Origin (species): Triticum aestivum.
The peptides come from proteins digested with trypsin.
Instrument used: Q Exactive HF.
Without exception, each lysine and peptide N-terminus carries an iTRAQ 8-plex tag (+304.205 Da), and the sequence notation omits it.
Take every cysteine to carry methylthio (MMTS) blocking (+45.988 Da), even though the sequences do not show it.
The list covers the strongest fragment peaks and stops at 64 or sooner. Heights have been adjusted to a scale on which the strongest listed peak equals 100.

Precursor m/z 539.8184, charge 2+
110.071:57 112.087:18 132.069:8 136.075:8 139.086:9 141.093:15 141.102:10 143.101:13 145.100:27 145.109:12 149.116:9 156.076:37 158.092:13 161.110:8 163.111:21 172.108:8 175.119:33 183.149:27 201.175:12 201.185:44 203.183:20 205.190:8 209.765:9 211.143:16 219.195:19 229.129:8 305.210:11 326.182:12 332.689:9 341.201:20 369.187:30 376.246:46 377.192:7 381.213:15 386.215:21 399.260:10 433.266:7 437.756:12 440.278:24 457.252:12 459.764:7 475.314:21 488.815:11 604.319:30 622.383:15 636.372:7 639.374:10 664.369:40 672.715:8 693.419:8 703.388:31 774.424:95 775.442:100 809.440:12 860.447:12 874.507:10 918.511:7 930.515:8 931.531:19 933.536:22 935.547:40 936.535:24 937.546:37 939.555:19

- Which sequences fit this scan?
  #1 AVFAPGGR, 0.98

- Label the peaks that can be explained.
  imm R-NH3 112.087
y1-NH3 158.092
y1 175.119
y5^2 229.129
cleaved tag 305.210
y4-NH3 369.187
b1 376.246
y4 386.215
y5 457.252
b2 475.314
y6 604.319
b3 622.383
b4 693.419
y7 703.388

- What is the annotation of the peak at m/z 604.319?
  m/z 604.319 is identified as y6, representing the last 6 residues (FAPGGR), charge 1+.

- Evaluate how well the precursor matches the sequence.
  The calculated m/z is 539.8192, so the error is -1.4 ppm.

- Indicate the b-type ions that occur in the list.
  b1, b2, b3 and b4.

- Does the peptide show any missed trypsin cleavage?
  There are none.